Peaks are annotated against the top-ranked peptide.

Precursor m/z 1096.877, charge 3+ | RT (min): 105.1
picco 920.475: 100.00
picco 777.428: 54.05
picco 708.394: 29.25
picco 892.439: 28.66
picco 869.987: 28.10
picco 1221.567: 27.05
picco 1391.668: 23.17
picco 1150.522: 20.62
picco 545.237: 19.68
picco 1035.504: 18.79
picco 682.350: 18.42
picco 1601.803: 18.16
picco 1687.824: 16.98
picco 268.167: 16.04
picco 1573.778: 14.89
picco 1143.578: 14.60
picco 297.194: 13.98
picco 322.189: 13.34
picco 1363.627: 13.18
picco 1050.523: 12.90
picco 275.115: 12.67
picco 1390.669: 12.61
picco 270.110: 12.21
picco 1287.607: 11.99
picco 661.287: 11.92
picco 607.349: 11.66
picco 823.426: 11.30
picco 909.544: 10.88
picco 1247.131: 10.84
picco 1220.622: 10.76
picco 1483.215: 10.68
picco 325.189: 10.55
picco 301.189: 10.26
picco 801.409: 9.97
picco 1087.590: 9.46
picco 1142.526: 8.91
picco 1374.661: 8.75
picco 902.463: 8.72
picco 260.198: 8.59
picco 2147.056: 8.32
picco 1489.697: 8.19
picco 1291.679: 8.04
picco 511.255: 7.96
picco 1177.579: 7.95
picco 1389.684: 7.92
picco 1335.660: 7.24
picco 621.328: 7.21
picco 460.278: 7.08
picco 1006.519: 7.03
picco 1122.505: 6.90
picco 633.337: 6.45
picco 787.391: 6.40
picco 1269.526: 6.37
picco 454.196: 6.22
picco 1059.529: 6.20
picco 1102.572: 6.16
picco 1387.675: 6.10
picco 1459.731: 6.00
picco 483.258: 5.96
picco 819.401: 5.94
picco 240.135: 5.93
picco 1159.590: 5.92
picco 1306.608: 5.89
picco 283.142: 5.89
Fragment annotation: 260.198 -> y2+, 460.278 -> y4+, 607.349 -> y5+, 708.394 -> y6+, 823.426 -> y7+, 920.475 -> y8+, 1035.504 -> y9+, 1150.522 -> y10+, 1221.567 -> y11+, 1391.668 -> y13+, 1601.803 -> y15+, 801.409 -> y15++, 1247.131 -> y24++, 1389.684 -> y27++, 325.189 -> b4+, 511.255 -> b6+, 1006.519 -> b11+, 1143.578 -> b12+, 1687.824 -> b18+, 902.463 -> y8-H2O+, 1374.661 -> y13-NH3+, 297.194 -> a4+, 483.258 -> a6+, 268.167 -> int(GPL), 283.142 -> int(PGGA), 545.237 -> int(PGGAFD), 661.287 -> int(PDTFAE)
Interpretation: GGPLGEGLDPLHPGGAFDPLGLADDPDTFAELK [confident]
Chemical formula: C148H222N36O49; Matched intensity: 52%; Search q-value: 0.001; Neutral mass: 3287.609 Da; Termini: one end was not made by the enzyme; Order taken from the database: G1-L4, G5-E6, G7-D9, P10-L11, P13-D18, P19-L20, G21-L22, A30-E31, L32-K33

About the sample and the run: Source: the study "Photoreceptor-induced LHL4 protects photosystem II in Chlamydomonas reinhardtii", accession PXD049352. Sample from Chlamydomonas reinhardtii. Mildly lysed cells crosslinked with DMTMM, thylakoids purified and separated by BN-PAGE; LHL4 bands excised, re-crosslinked, in-gel digested; 180 min LC gradient, Orbitrap Exploris 480, stepped HCD, charge 3-8. Digested with trypsin. MS instrument: Orbitrap Exploris 480.